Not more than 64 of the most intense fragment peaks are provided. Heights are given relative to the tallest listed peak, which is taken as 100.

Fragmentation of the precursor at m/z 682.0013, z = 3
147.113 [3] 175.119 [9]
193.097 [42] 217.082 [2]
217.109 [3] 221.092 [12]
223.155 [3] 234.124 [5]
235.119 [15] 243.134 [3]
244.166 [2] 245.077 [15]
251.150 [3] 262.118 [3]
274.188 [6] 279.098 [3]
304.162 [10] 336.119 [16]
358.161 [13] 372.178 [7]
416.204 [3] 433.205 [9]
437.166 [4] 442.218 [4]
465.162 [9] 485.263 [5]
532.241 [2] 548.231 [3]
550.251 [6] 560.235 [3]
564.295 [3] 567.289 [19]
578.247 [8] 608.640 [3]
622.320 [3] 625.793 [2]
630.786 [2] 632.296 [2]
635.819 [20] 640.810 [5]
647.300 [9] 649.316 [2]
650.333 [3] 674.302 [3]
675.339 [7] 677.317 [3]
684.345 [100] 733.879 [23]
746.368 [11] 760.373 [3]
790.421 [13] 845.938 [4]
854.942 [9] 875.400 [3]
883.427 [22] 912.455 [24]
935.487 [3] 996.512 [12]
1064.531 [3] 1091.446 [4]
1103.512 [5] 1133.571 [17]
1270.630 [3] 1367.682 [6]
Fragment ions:
- y1, 175.119
- y2, 304.162
- y3, 433.205
- y3++, 217.109
- y4, 548.231
- y5, 647.300
- y6, 746.368
- y7, 883.427
- y7++, 442.218
- y8, 996.512
- y9, 1133.571
- y9++, 567.289
- y10, 1270.630
- y10++, 635.819
- y11, 1367.682
- y11++, 684.345
- y12++, 733.879
- y13++, 790.421
- y14++, 854.942
- y15++, 912.455
- y15+++, 608.640
- b2, 221.092
- b3, 336.119
- b4, 465.162
- b5, 578.247
- b6, 677.317
- y11-H2O++, 675.339
- y14-H2O++, 845.938
- b5-H2O, 560.235
- b11-H2O++, 640.810
- a2, 193.097
- a4, 437.166
- a5, 550.251
- a6, 649.316
- internal-DE-CO, 217.082
- internal-HI-CO, 223.155
- internal-PH, 235.119
- internal-EL, 243.134
- internal-DE, 245.077
- internal-HI, 251.150
- internal-YD, 279.098
- internal-DEL, 358.161
- internal-PHH, 372.178
- internal-PHHI, 485.263
- internal-PHHIH, 622.320
Putative peptide: GYDELVPHHIHVVDEER
Confidence: very high, 99%
Modified residues: none; Molecular formula: C90H134N26O29; Precursor mass error: +0.5 ppm; Intensity explained: 89%; Backbone bonds with an ion: 15 of 16; Residues the ladder does not order: G1-Y2

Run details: Sample from Drosophila melanogaster. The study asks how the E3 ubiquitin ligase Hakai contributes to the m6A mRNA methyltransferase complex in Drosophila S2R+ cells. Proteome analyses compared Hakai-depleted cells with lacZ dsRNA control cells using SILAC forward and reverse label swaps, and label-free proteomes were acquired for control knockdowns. Experimental condition: strain: S2R+; material: cells; genotype: control knockdown (lacZ dsRNA). Enzyme: trypsin. Data were collected with HCD fragmentation on Q Exactive Plus.